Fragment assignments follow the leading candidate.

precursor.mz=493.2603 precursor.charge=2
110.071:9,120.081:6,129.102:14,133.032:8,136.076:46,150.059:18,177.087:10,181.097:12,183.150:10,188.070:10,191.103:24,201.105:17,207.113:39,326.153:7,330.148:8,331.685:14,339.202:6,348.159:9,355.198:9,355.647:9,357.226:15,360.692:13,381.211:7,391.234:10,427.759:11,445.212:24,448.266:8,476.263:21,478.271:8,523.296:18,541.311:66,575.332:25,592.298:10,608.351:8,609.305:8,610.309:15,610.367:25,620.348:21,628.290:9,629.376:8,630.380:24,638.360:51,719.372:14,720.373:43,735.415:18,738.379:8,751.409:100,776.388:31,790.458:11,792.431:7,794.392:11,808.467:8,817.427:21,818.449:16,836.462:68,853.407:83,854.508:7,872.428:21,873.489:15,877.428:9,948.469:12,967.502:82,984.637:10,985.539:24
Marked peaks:
b8: 836.462
b5: 541.311
b6: 638.360
a6: 610.367
y4: 445.212
y8: 872.428
b6-H2O: 620.348
b7: 735.415
b5-H2O: 523.296
y1: 150.059
b8-H2O: 818.449
b3: 357.226
y3: 348.159
a8: 808.467
y3-H2O: 330.148
Call: ISRPSPPTM
Confidence in the match: firm
PTMs: none | Chemical formula: C42H72N12O13S | Error: -0.2 ppm | Intensity explained: 30% | Backbone bonds with an ion: 6 of 8 | From protein: Latent-transforming growth factor beta-binding protein 3 (LTBP3, Q9NS15) | Position in protein: 543-551 | Protein's organism: Homo sapiens | Measured neutral mass: 984.506 Da | Residues the ladder does not order: S2-R3, P4-S5

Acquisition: The sample was sourced from Homo sapiens. The sample: material: primary tumor tissue (colon); clinical group: colorectal adenocarcinoma; extract: HLA class I peptides (W6/32 immunoprecipitation). Proteolytic digestion was not part of the sample preparation. The measurements were made on Orbitrap Ascend.